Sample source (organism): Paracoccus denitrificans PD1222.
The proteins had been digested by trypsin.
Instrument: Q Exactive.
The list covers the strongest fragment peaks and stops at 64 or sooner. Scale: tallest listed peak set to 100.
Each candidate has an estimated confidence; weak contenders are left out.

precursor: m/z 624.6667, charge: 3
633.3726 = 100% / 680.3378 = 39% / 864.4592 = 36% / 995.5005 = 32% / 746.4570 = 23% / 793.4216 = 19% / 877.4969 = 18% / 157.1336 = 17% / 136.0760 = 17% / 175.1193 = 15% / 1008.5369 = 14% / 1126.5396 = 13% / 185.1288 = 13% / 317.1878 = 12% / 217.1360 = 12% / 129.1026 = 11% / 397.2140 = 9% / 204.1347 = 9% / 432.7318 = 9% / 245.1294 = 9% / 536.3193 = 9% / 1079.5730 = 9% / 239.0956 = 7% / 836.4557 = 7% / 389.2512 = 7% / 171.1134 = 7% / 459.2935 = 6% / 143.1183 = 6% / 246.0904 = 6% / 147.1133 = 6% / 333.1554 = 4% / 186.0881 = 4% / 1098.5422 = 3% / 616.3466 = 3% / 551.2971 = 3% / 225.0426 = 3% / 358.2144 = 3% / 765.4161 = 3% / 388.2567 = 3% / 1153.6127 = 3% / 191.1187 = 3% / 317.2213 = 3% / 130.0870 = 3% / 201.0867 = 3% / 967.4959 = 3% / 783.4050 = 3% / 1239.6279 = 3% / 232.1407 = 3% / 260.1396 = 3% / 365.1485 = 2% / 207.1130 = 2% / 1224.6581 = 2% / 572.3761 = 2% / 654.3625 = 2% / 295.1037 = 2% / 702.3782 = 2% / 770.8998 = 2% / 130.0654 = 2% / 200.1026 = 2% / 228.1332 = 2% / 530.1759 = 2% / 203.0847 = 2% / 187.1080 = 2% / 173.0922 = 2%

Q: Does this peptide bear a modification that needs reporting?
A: No, nothing to report.

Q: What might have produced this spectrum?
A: RPEPAEIAMMLPFLTR
Probability: 0.99

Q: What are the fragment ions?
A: {"internal IA-CO": 157.1336, "internal AE-CO": 173.0922, "y1": 175.1193, "internal IA": 185.1288, "internal AE": 201.0867, "internal AM": 203.0847, "internal PF-CO": 217.1360, "internal PF": 245.1294, "y5^2+": 317.1878, "internal LPF": 358.2144, "y3": 389.2512, "b7^2+": 397.2140, "b8^2+": 432.7318, "y4": 536.3193, "b5": 551.2971, "y5-NH3": 616.3466, "y5": 633.3726, "b6": 680.3378, "y6": 746.4570, "b7": 793.4216, "b8": 864.4592, "y7": 877.4969, "b9": 995.5005, "y8": 1008.5369, "y9": 1079.5730, "a10": 1098.5422, "b10": 1126.5396, "b11": 1239.6279}

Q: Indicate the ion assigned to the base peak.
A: The annotation at m/z 633.3726 is y5, which stands for the last 5 residues (PFLTR), charge 1+.

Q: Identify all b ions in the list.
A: b5, b6, b7, b8, b9, b10 and b11.